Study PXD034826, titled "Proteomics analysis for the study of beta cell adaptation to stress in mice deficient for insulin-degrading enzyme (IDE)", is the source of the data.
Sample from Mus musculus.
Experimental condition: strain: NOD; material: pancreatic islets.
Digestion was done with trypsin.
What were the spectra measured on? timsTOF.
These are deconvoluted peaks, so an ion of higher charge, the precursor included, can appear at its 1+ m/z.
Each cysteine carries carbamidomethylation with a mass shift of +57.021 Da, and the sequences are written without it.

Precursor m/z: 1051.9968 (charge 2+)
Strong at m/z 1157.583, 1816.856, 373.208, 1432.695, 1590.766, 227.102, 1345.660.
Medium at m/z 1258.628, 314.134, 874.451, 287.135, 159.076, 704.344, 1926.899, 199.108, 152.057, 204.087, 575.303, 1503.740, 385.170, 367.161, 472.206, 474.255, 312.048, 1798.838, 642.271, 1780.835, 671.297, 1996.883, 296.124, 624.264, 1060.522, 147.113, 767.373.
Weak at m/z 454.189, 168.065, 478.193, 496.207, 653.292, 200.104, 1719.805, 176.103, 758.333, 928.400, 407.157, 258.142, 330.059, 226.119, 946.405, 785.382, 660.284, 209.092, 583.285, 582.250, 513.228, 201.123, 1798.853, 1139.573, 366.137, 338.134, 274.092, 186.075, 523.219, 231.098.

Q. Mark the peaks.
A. 1157.583 [y_10]; 1816.856 [y_17]; 373.208 [y_3]; 1432.695 [y_13]; 1590.766 [y_15]; 227.102 [internal-PE]; 1345.660 [y_12]; 1258.628 [y_11]; 314.134 [internal-PES]; 874.451 [y_8]; 287.135 [b_3]; 159.076 [b_2]; 704.344 [y_6]; 1926.899 [y_18-H2O]; 199.108 [internal-TP]; 575.303 [y_5]; 1503.740 [y_14]; 385.170 [internal-PESA]; 367.161 [b_4-NH3]; 472.206 [internal-PESAS]; 474.255 [y_4]; 671.297 [b_7]; 296.124 [internal-PES-H2O]; 1060.522 [y_9]; 147.113 [y_1]; 496.207 [b_5-NH3]; 653.292 [b_7-H2O]; 200.104 [internal-AQ]; 1719.805 [y_16]; 758.333 [b_8]; 928.400 [b_10-H2O]; 258.142 [y_2-H2O]; 226.119 [internal-QP]; 946.405 [b_10]; 209.092 [internal-PE-H2O]; 583.285 [internal-PWGLE]; 582.250 [b_6-H2O]; 513.228 [b_5]; 1798.853 [y_17-H2O]; 1139.573 [y_10-H2O]; 231.098 [internal-ET]

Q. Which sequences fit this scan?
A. SAQPESASSTPWGLETTPEK
ID confidence: very strong

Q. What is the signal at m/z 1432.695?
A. The m/z 1432.695 peak is y_13, meaning the last 13 residues (SSTPWGLETTPEK), charge 1+.

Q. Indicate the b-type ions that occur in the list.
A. b2, b3, b5, b7, b8 and b10.

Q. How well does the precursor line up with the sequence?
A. m/z (calc) = 1051.9975; error = -0.6 ppm.

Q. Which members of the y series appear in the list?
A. y1, y3, y4, y5, y6, y8, y9, y10, y11, y12, y13, y14, y15, y16 and y17.